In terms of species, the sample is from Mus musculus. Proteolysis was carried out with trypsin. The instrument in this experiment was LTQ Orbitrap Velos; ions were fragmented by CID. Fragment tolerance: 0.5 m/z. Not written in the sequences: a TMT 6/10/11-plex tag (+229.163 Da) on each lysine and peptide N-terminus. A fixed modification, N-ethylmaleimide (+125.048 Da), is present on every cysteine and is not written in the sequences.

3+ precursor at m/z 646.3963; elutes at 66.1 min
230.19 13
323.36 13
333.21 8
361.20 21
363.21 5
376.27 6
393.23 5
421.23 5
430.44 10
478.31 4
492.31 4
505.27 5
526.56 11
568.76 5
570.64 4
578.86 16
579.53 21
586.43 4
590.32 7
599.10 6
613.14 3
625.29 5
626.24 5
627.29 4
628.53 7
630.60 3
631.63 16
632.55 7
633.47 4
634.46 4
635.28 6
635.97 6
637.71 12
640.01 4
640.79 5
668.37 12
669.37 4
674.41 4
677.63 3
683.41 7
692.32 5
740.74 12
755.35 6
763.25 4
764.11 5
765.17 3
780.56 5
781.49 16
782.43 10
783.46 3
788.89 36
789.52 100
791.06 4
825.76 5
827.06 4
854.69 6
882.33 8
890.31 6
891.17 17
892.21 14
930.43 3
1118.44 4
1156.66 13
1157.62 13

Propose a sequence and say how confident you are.
1. MPPLIPAEVDKIR, 99%

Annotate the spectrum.
y3++ at 323.36, a1+ at 333.21, b1+ at 361.20, y5++ or a2+ at 430.44, y12+++ at 526.56, y8++ at 578.86, y9++ at 635.28, b10-H2O++ at 637.71, b4+ at 668.37, b4+ isotope at 669.37, y11++ at 740.74, b5+ at 781.49, b5+ isotope at 782.43, y12++ at 788.89, y8+ at 1156.66